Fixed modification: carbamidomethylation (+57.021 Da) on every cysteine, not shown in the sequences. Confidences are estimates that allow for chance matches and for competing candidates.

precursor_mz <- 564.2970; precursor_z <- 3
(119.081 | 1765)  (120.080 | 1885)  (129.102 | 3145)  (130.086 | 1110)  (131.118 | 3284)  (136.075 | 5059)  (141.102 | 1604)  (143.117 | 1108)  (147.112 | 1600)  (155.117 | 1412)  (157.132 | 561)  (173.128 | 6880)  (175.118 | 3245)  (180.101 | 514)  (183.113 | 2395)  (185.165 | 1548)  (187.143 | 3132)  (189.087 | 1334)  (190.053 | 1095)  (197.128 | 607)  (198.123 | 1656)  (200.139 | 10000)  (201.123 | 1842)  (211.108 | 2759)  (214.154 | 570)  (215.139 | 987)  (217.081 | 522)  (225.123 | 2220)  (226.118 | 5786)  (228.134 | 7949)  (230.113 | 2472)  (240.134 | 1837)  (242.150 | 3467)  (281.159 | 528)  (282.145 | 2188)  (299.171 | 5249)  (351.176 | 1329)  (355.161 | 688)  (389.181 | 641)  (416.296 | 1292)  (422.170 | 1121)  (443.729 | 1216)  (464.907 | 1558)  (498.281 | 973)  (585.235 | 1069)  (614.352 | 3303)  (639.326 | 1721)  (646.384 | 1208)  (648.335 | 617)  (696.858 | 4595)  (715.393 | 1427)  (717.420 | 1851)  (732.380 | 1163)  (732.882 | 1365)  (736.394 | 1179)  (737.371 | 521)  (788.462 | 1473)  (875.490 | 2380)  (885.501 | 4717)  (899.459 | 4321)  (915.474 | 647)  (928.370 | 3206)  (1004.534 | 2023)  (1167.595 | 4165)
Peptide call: NLAPQYESAATELKR
Assignment confidence: very strong
PTMs: none | Elemental formula: C73H119N21O25 | Precursor error: +0.3 ppm | Share of listed intensity explained: 52% | Bond coverage: 11 of 14 | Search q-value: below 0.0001 | Neutral mass: 1689.869 Da | Order not fixed by the main ion series: N1-L2, T11-E12, L13-K14
Labelled peaks:
mz,ion
200.139,a2+
228.134,b2+
226.118,internal PQ
299.171,b3+
136.075,immonium Y
696.858,y12++
1167.595,y10+
175.118,y1+
211.108,b2-NH3+
230.113,internal SAA
875.490,y8+
282.145,b3-NH3+
1004.534,y9+
717.420,y6+
639.326,y11-H2O++
198.123,internal PQ-CO
464.907,y12+++
788.462,y7+
732.882,y13++ isotope
189.087,internal ES-CO
416.296,y3+
646.384,y5+
732.380,y13++
389.181,internal PQY
648.335,y11++
281.159,b3-H2O+
217.081,internal ES

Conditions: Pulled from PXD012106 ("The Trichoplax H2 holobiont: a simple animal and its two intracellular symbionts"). The analysed material came from Trichoplax sp. H2. Sample conditions: material: whole animals. Protease used: trypsin. The mass spectrometer used was Q Exactive, with HCD as the fragmentation method.